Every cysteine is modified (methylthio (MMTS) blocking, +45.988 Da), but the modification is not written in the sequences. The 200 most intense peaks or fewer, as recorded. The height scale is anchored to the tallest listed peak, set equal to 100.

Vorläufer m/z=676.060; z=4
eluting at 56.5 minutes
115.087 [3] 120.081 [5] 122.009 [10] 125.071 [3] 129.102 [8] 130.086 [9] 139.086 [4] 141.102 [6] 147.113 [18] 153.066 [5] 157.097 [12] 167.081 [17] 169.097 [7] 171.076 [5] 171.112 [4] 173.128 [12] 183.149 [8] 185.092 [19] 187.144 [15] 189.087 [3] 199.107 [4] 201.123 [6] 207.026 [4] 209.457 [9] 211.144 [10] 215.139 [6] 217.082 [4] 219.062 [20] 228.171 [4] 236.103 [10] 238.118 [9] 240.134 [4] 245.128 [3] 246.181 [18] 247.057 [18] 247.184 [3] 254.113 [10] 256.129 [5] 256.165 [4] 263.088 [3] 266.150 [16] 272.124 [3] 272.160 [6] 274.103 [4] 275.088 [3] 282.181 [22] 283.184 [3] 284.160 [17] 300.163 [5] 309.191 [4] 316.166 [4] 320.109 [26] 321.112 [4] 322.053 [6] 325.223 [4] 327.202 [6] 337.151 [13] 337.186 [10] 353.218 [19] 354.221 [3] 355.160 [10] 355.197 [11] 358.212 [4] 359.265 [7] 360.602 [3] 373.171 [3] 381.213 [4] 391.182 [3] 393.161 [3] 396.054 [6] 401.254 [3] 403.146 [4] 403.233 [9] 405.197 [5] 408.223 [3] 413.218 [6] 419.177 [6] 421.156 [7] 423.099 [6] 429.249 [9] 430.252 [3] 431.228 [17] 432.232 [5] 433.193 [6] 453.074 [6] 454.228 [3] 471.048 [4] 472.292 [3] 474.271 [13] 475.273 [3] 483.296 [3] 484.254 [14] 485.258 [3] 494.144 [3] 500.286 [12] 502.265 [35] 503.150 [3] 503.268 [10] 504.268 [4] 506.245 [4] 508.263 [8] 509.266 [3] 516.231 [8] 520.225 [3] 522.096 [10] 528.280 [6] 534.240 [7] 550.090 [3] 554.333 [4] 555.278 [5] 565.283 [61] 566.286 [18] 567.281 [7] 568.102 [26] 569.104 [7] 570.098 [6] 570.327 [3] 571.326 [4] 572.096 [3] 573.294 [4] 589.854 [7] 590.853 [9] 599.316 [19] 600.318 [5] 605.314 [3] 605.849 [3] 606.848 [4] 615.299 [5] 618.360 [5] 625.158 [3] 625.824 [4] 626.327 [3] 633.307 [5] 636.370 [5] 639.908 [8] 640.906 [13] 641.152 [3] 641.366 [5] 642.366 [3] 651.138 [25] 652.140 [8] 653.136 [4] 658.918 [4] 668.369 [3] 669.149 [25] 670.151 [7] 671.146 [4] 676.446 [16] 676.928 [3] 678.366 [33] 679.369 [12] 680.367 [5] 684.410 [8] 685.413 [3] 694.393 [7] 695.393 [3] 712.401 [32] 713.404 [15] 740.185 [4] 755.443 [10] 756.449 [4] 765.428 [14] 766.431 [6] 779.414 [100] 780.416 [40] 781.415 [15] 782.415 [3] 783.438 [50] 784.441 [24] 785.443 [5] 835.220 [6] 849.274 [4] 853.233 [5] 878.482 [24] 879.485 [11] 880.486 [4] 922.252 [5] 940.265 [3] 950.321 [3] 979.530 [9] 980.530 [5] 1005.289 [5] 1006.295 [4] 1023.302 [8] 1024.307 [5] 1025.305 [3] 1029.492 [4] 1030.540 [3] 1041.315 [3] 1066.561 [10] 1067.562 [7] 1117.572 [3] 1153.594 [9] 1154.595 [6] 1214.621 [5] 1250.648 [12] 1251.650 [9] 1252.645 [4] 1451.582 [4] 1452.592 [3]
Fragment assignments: y1 +K (147.113), y2 +V (246.181), y3 +L (359.265), y4 +C (508.263), y5 +G (565.283), y6 +L (678.366), y7 +T (779.414), y8 +V (878.482), y9 +T (979.530), y10 +S (1066.561), y11 +S (1153.594), y12 +P (1250.648), y12^2+ (625.824), b2 +AP (169.097), b3 +S (256.129), b4 +V (355.197), b5 +F (502.265), b6 +P (599.316), b7 +L (712.401), b8 +A (783.438), b10 +PC (1029.492), b14 (1451.582), y1-18 (129.102), y1-17 (130.086), y2-18 (228.171), y8-17^2+ (431.228), b3-18 (238.118), b4-18 (337.186), b5-18 (484.254), b7-18 (694.393), b8-18 (765.428), a2 (141.102), a4 (327.202), a5 (474.271), a6 (571.326), a7 (684.410), a8 (755.443), PS-28 internal (157.097), PS-18 internal (167.081), ST-18 internal (171.076), LG internal (171.112), TV-28 internal (173.128), PL-28 internal (183.149), PS internal (185.092), TL-28 internal (187.144), ST internal (189.087), TP internal (199.107), TV internal (201.123), CG internal (207.026), PL internal (211.144), TL internal (215.139), DT internal (217.082), PC-28 internal (219.062), FP internal (245.128), PC internal (247.057), PSS-18 internal (254.113), CL internal (263.088), PSV-18 internal (266.150), PSS internal (272.124), TLG internal (272.160), GDT internal (274.103), PLA internal (282.181), PSV internal (284.160), LGC internal (320.109), CGD internal (322.053), FPL internal (358.212), TPSS internal (373.171), PCC internal (396.054), GCLV internal (419.177), TLGC internal (421.156), CGDT internal (423.099), FPLA internal (429.249), LGCL internal (433.193), PCCG internal (453.074), CCGD internal (471.048), PSVFP internal (528.280), PCCGD internal (568.102), PSVFPL internal (641.366), PCCGDT internal (669.149), F immonium (120.081), y2 13C (247.184), PLA internal 13C (283.184), LGC internal 13C (321.112), FPLA internal 13C (430.252), a5 13C (475.273), b5-18 13C (485.258), b5 13C (503.268), b5 13C2 (504.268), y4 13C (509.266), y5 13C (566.286), PCCGD internal 13C (569.104), b6 13C (600.318), y12^2+ 13C (626.327), PSVFPL internal 13C (642.366), PCCGDT internal 13C (670.151), y6 13C (679.369), y6 13C2 (680.367), a7 13C (685.413), b7-18 13C (695.393), b7 13C (713.404), a8 13C (756.449), b8-18 13C (766.431), y7 13C (780.416), y7 13C2 (781.415), y7 13C3 (782.415), b8 13C (784.441), b8 13C2 (785.443), y8 13C (879.485), y8 13C2 (880.486), y9 13C (980.530), y10 13C (1067.562), y11 13C (1154.595), y12 13C (1251.650), y12 13C2 (1252.645), b14 13C (1452.592)
Matches:
1. APSVFPLAPCCGDTPSSTVTLGCLVK: 0.98
Stretches of unproven order: A1-P2, P9-C10, C11-T14

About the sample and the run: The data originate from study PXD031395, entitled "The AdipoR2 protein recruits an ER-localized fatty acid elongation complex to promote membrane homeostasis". Organisms in this study: Caenorhabditis elegans and Homo sapiens. Recorded for this sample: strain: HEK293; material: cells; extract: anti-HA immunoprecipitate; method: Q Exactive HF, HCD. Proteolysis was carried out with trypsin. Ions fragmented via HCD.